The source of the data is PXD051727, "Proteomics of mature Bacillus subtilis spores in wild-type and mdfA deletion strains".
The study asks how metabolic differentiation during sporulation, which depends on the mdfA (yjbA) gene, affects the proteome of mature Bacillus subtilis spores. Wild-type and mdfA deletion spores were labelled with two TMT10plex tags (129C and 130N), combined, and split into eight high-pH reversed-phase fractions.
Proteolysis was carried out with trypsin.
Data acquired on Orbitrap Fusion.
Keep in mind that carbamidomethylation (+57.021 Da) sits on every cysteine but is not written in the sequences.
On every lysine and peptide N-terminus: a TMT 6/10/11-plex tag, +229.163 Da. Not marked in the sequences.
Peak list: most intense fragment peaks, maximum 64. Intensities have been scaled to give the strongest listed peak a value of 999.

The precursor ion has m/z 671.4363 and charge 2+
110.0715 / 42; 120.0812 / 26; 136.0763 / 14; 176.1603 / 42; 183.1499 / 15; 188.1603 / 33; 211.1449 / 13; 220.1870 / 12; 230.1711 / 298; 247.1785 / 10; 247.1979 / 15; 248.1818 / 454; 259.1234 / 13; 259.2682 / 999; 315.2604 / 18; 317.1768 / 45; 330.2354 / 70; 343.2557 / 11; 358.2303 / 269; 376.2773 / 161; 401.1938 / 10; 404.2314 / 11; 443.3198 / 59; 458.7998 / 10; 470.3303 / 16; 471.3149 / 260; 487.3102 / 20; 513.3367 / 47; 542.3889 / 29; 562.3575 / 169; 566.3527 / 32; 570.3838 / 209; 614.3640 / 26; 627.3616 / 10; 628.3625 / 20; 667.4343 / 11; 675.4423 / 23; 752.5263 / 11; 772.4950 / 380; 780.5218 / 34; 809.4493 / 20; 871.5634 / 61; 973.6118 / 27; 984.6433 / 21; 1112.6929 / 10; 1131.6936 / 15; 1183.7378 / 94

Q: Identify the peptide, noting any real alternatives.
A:
1. QIVPIWK (almost certain, 99%)

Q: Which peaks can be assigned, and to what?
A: 376.28 y1 +K | 562.36 y2 +W | 675.44 y3 +I | 772.50 y4 +P | 871.56 y5 +V | 984.64 y6 +I | 358.23 b1 +Q | 471.31 b2 +I | 570.38 b3 +V | 667.43 b4 +P | 780.52 b5 +I | 330.24 a1 | 443.32 a2 | 542.39 a3 | 752.53 a5 | 183.15 internal PI-CO | 211.14 internal PI | 230.17 cleaved tag